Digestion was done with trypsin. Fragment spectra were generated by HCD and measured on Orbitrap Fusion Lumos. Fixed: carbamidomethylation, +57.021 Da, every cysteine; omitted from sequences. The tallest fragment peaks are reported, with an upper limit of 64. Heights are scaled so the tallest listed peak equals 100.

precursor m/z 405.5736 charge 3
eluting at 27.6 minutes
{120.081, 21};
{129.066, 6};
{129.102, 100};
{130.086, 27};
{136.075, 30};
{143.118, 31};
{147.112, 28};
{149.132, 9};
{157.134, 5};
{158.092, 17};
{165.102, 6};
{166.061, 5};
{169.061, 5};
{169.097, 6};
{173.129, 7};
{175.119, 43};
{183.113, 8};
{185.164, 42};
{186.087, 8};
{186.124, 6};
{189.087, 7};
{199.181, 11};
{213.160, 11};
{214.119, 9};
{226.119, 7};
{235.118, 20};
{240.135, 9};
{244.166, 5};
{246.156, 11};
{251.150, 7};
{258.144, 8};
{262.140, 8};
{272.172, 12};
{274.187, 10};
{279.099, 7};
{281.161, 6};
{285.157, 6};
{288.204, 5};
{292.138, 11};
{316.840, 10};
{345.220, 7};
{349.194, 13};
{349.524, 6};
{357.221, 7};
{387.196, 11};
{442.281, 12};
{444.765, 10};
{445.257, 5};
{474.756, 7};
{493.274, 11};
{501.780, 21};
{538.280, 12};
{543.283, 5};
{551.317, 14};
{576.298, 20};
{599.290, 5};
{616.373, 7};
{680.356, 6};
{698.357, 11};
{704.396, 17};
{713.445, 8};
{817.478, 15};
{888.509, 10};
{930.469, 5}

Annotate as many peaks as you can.
147.112 y(1), 262.140 y(2), 576.298 y(5), 704.396 y(6), 817.478 y(7), 888.509 y(8), 444.765 y(8)++, 501.780 y(9)++, 551.317 y(10)++, 213.160 b(2), 129.102 y(1)-H2O, 130.086 y(1)-NH3, 493.274 y(9)-NH3++, 185.164 a(2), 285.157 internal VNA

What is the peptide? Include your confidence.
#1 IVNALKSQVDK	99%

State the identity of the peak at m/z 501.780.
m/z 501.780 is y(9)++: the last 9 residues (NALKSQVDK), charge 2+.

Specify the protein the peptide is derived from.
Ornithine aminotransferase, mitochondrial (OAT, P04181), residues 97 to 107.